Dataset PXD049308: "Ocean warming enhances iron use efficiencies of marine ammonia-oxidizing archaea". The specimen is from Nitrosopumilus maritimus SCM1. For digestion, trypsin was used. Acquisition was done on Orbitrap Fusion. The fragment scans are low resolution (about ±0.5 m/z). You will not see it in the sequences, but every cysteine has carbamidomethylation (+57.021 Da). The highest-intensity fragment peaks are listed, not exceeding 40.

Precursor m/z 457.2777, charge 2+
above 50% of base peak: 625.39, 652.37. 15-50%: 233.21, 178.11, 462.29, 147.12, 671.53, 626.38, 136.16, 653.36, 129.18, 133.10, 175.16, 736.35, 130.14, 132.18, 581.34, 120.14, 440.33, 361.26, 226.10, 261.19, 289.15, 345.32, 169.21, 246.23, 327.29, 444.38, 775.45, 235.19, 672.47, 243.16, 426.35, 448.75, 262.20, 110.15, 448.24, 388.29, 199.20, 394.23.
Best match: NQGGLVVVK
Confidence in the match: 0.99
Mods: none
Chemical formula: C40H72N12O12
Calculated mass: 912.5393 Da
Precursor error: +1.7 ppm
Explained intensity: 24%
Bond coverage: 5 of 8
Protein match: Adenine deaminase (ade, A9A5Z6)
Peak assignments: y1-H2O = 129.18, y1 = 147.12, b2-NH3 = 226.10, b2 = 243.16, y2 = 246.23, y3-H2O = 327.29, y3 = 345.32, y4 = 444.38, p-H2O^2+ = 448.24, y7 = 671.53, y7 iso1 = 672.47